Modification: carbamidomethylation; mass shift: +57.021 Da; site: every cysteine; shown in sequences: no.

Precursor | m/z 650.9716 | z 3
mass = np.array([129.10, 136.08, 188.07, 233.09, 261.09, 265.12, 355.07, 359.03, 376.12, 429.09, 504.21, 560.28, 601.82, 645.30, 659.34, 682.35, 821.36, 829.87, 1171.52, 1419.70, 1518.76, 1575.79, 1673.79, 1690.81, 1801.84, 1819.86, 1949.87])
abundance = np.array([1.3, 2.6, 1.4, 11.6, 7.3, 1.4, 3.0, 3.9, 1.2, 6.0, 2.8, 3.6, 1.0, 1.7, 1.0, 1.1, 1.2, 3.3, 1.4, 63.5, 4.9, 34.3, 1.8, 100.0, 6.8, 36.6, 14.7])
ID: MEDGVGCLETAEEAKRR
Confidence: fairly confident
Molecular formula: C77H131N25O30S2
Theoretical neutral mass: 1949.8935 Da
Backbone bonds with an ion: 6 of 16
From protein: Myosin-9 (Myh9, Q8VDD5)
Location: 1373-1389
Organism: Mus musculus
Order not shown by the fragments: G6-C7, L8-R17
Matched peaks:
mz,ion
601.82,y(10)^2
1419.70,y(12)
1518.76,y(13)
1575.79,y(14)
1690.81,y(15)
1819.86,y(16)
261.09,b(2)
376.12,b(3)
1673.79,y(15)-NH3
1801.84,y(16)-H2O
233.09,a(2)
504.21,int CLET

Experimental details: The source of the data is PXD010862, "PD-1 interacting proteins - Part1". organism=Mus musculus. Proteins were proteolysed with trypsin. Acquisition instrument: Orbitrap Fusion Lumos. Note that fragments of known charge are reported as if singly charged.